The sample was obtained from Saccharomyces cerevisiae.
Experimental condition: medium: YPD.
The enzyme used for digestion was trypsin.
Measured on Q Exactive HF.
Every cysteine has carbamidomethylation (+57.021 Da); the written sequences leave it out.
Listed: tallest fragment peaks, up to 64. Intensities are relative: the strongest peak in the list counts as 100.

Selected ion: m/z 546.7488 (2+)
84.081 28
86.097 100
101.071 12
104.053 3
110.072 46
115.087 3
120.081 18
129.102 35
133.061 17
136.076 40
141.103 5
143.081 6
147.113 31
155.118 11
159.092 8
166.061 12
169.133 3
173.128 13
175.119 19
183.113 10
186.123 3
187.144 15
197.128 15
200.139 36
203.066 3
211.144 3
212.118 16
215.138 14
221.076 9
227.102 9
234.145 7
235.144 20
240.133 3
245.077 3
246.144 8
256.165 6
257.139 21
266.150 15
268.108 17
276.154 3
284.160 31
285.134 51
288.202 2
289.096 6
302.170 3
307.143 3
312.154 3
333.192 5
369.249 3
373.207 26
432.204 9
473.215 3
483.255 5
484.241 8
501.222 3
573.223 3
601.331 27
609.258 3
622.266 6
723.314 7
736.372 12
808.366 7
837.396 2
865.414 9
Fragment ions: {"147.11": "y1+ +K", "276.15": "y2+ +E", "373.21": "y3+ +P", "808.37": "y6+ +FCQ", "473.22": "y7++ +H", "285.13": "b2+ +FH", "432.20": "b3+ +F", "129.10": "y1-H2O+", "483.26": "y4-H2O+", "484.24": "y4-NH3+", "257.14": "a2+", "573.22": "HFCQ internal", "84.08": "imm K-NH3", "101.07": "imm Q", "110.07": "imm H", "120.08": "imm F"}
Likeliest peptide: FHFCQPEK (99%)
Mods: only the fixed ones; Molecular formula: C50H69N13O13S; Calculated monoisotopic mass: 1091.4859 Da; Explained intensity: 35%; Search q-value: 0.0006; From protein: Transmembrane 9 superfamily member 1 (EMP70, P32802); Protein positions: 80-87; Neutral mass: 1091.483 Da; Residues whose order the peaks leave open: C4-Q5